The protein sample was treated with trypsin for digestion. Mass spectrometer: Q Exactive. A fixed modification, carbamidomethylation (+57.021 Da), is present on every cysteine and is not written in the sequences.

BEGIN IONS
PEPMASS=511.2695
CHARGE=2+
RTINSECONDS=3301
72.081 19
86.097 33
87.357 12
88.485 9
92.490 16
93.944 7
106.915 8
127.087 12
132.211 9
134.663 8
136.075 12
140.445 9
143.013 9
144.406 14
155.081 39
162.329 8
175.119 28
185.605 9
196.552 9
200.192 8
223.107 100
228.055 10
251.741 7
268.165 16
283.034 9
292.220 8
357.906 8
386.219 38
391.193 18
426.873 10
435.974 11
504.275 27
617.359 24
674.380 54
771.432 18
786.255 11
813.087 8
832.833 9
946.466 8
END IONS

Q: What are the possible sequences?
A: SYPGLITDR (secure)

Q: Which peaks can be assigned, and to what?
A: 86.097 -> immonium L/I | 127.087 -> internal PG-CO | 136.075 -> immonium Y | 155.081 -> internal PG | 175.119 -> y1 | 223.107 -> a2 | 268.165 -> internal PGL | 386.219 -> y7²⁺ | 391.193 -> y3 | 504.275 -> y4 | 617.359 -> y5 | 674.380 -> y6 | 771.432 -> y7

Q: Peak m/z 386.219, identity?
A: The ion observed at m/z 386.219 is y7²⁺. It represents the last 7 residues (PGLITDR), charge 2+.

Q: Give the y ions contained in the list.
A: y1, y3, y4, y5, y6 and y7.